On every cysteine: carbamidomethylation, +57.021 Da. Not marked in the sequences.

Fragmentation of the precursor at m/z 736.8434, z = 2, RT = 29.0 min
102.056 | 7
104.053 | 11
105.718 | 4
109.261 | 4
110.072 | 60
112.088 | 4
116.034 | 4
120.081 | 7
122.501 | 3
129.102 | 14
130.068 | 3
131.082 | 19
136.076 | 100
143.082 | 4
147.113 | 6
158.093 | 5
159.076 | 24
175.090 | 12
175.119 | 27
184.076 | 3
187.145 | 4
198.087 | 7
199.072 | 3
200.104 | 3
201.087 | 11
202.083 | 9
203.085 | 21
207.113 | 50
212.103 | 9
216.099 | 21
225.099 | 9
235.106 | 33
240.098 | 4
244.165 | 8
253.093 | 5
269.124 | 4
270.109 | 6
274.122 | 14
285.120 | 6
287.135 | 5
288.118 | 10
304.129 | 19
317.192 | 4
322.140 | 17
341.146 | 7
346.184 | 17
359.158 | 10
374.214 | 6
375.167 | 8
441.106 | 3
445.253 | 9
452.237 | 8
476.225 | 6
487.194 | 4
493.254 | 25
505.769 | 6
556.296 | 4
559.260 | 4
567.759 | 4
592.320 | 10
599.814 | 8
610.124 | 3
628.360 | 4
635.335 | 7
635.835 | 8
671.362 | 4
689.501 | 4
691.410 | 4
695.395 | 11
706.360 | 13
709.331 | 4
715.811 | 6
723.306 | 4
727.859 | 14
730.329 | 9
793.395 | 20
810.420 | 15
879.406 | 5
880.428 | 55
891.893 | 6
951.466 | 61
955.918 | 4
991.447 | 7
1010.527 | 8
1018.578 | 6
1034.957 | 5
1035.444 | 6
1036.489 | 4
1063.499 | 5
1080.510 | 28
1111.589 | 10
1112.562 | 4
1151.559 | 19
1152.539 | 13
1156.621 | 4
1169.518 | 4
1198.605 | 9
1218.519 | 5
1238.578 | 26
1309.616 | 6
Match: YASAEASSNVFGNR
Confidence in the match: very high, 99%
Monoisotopic mass: 1471.6692 Da
Matched intensity: 54%
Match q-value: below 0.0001
Precursor neutral mass: 1471.672 Da
Residues the ladder does not order: G12-N13
Ion assignments:
y1: 175.119
y3: 346.184
y4: 493.254
y5: 592.320
y6: 706.360
y7: 793.395
y8: 880.428
y9: 951.466
y10: 1080.510
y12: 1238.578
y13: 1309.616
b2: 235.106
b3: 322.140
y1-NH3: 158.093
y4-NH3: 476.225
y11-NH3^2+: 567.759
b3-H2O: 304.129
b4-H2O: 375.167
a2: 207.113
int AS-CO: 131.082
int AS: 159.076
int AE: 201.087
int SN: 202.083
int SAE-H2O: 270.109
int SAE: 288.118
int ASAE: 359.158
imm E: 102.056
imm R-NH3: 112.088
imm F: 120.081
imm Y: 136.076

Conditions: Proteins were cut into peptides with trypsin. Precursor fragmentation: HCD.